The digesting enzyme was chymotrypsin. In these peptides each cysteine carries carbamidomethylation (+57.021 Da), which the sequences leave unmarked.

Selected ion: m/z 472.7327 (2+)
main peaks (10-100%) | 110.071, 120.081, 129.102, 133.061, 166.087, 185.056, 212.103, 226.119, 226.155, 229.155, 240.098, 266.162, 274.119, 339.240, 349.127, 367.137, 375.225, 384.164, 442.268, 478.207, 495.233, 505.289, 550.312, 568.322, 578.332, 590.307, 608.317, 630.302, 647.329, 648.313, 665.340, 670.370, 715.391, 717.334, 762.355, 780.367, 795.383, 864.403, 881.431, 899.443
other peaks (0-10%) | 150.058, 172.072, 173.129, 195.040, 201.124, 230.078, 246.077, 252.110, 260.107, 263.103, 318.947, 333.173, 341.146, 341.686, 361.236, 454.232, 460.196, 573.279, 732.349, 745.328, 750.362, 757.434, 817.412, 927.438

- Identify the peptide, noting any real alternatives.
  DNHKLGNF
Conf.: 0.99

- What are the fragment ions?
  - y1, 166.087
- y5, 578.332
- y6, 715.391
- b2, 230.078
- b3, 367.137
- b4, 495.233
- b5, 608.317
- b6, 665.340
- b6²⁺, 333.173
- y2-NH3, 263.103
- b3-H2O, 349.127
- b4-NH3, 478.207
- b5-H2O, 590.307
- b6-H2O, 647.329
- b6-NH3, 648.313
- b7-NH3, 762.355
- GN internal, 172.072
- NH internal, 252.110
- HK internal, 266.162
- imm H, 110.071
- imm F, 120.081